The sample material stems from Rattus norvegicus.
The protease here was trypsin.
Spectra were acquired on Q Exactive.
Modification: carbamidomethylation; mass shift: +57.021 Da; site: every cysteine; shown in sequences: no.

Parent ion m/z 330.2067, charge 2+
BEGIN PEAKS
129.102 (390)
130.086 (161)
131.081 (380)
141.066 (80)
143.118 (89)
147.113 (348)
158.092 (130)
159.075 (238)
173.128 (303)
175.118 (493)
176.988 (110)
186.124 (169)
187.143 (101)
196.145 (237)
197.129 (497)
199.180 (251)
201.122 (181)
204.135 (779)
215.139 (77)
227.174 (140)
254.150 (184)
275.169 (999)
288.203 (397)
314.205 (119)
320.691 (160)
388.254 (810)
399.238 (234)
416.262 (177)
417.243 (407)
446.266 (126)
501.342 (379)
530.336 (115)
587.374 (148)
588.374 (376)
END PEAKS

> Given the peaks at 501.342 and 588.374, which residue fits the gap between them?
The difference is 87.032, which corresponds to serine (S), residue mass 87.032.

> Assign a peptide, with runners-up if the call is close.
{"ASLLAGK": "confident, 99%"}

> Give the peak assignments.
y1 147.11
y2 204.14
y3 275.17
y4 388.25
y5 501.34
y6 588.37
b2 159.08
y1-H2O 129.10
y1-NH3 130.09
y2-H2O 186.12
b2-H2O 141.07
b3-H2O 254.15
a2 131.08
internal SL-CO 173.13
internal LL-CO 199.18
internal SL 201.12
internal LL 227.17
internal SLL 314.21

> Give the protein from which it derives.
Acyl-coenzyme A thioesterase 1 (Acot1, O88267), residues 175 to 181 (other genes whose proteins hold it: 3).

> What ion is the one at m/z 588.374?
That's y6 at m/z 588.374, in other words the last 6 residues (SLLAGK), charge 1+.

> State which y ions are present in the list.
y1, y2, y3, y4, y5 and y6.

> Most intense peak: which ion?
Ion y3 is the peak at m/z 275.169: the last 3 residues (AGK), charge 1+.